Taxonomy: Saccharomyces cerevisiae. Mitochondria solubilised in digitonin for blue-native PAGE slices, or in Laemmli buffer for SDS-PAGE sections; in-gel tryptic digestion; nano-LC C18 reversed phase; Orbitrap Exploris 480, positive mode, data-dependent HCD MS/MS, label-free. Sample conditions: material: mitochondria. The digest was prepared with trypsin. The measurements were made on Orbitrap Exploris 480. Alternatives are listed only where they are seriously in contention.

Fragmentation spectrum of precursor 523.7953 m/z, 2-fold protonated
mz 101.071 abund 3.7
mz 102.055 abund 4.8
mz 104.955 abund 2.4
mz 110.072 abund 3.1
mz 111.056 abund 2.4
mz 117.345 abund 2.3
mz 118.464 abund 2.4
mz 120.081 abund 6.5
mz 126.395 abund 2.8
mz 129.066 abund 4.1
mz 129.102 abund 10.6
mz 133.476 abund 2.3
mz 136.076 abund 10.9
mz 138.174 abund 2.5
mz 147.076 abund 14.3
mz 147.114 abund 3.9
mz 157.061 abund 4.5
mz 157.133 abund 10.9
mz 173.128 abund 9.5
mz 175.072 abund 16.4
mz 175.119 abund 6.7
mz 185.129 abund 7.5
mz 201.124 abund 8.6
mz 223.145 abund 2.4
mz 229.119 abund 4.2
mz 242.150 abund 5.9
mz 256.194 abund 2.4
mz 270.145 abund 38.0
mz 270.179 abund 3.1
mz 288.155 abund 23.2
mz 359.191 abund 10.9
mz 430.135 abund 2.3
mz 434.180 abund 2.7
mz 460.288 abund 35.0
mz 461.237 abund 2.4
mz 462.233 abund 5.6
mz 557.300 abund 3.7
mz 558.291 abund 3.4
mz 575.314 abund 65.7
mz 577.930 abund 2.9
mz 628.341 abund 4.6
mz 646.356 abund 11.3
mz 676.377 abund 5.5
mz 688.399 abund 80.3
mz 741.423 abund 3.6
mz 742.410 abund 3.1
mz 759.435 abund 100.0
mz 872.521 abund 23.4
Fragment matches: 460.29 is y4; 575.31 is y5 +D; 688.40 is y6 +L; 759.44 is y7 +A; 872.52 is y8 +L; 175.07 is b2 +SS; 288.16 is b3 +L; 359.19 is b4 +A; 557.30 is y5-H2O; 558.29 is y5-NH3; 741.42 is y7-H2O; 742.41 is y7-NH3; 157.06 is b2-H2O; 270.15 is b3-H2O; 147.08 is a2; 157.13 is int LA-CO; 173.13 is int SL-CO; 185.13 is int LA; 201.12 is int SL; 229.12 is int LD
Shortlist:
1) SSLALDTARL 99%
Modified residues: none
Chemical formula: C44H79N13O16
Theoretical neutral mass: 1045.5768 Da
Intensity explained: 79%
Bond coverage: 5 of 9
Protein: Probable 2-methylcitrate dehydratase (PDH1, Q12428)
Species: Saccharomyces cerevisiae
Neutral mass: 1045.576 Da
Peptide ends: one end was not made by the enzyme
Residues whose order the peaks leave open: T7-L10